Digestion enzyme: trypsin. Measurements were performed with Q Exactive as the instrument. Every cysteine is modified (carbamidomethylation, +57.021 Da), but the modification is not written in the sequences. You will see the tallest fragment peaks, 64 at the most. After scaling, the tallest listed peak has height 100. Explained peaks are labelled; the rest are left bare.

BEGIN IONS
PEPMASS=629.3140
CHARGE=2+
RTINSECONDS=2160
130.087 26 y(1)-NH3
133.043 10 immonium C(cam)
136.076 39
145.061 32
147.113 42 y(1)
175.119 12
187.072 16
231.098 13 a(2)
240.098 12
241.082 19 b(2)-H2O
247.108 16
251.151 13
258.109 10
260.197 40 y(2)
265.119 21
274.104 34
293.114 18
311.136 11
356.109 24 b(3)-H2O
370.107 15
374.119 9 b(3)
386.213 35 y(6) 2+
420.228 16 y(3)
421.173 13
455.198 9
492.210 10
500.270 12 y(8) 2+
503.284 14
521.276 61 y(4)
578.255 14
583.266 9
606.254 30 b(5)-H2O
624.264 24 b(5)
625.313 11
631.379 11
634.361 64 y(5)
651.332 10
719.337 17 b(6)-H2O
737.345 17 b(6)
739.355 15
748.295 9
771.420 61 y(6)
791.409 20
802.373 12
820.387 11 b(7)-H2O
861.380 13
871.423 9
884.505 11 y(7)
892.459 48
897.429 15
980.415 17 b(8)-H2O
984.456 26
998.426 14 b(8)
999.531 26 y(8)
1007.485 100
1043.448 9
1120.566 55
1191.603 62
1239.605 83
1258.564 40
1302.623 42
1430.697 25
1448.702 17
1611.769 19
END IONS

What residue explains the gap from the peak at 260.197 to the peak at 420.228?
The match is cysteine (C) with carbamidomethylation: gap 160.031, residue mass 160.031.

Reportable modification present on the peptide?
No, none.

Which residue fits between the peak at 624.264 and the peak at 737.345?
A gap of 113.081 fits leucine or isoleucine (L/I), residue mass 113.084.

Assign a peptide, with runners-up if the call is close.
{"EEDLHITCIK": 0.99}
Probable co-eluting peptide: GDTSGTGVCFTR (2+), giving y(1) 175.119, b(3) 274.104, y(4) 583.266, y(6) 739.355, y(8) 897.429, y(9) 984.456